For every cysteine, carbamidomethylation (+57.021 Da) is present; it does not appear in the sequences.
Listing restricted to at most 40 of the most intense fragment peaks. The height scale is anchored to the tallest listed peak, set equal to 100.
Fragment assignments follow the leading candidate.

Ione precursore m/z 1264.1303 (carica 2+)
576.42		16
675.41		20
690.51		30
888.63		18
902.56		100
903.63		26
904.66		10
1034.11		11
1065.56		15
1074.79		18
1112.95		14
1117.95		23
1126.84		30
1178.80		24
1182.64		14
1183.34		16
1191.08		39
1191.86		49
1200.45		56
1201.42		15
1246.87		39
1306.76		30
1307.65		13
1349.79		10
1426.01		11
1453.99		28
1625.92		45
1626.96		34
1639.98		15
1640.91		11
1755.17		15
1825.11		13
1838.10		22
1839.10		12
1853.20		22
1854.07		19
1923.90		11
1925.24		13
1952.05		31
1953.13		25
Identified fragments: 576.42 [y4] | 675.41 [y5] | 888.63 [y7] | 1074.79 [y8] | 1349.79 [y11] | 1625.92 [y13] | 1838.10 [y15] | 690.51 [b5] | 902.56 [b7] | 1065.56 [b8] | 1178.80 [b9] | 1306.76 [b11] | 1453.99 [b12] | 1639.98 [b13] | 1853.20 [b15] | 1952.05 [b16] | 1126.84 [b18^2] | 1191.08 [b19^2] | 1825.11 [a15] | 903.63 [b7 iso1] | 1307.65 [b11 iso1] | 1626.96 [y13 iso1] | 1640.91 [b13 iso1] | 1839.10 [y15 iso1] | 1854.07 [b15 iso1] | 1953.13 [b16 iso1]
Suggested sequence: YQNKRPDYIGAFWNVVNWEK
Assignment confidence: 99%
Modifications: none
Precursor error: +0.6 ppm
Intensity explained: 69%
Backbone bonds with an ion: 11 of 19
Protein match: Superoxide dismutase [Mn/Fe] 1 (sodA, P0A0J1)
Position in protein: 171-190
Protein's organism: Staphylococcus aureus
Measured neutral mass: 2526.246 Da
Stretches of unproven order: Y1-R5, P6-D7, G10-A11, N14-V15, N17-W18

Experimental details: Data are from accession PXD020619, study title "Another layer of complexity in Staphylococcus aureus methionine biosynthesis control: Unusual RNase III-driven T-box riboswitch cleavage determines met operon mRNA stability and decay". The sample material stems from Staphylococcus aureus subsp. aureus str. Newman. Recorded for this sample: strain: Newman; material: cells; medium: chemically defined medium without methionine; treatment: methionine addition after methionine deprivation; dose: 10 mM methionine. Digestion protease: trypsin. The fragment scans are low resolution (about ±0.5 m/z).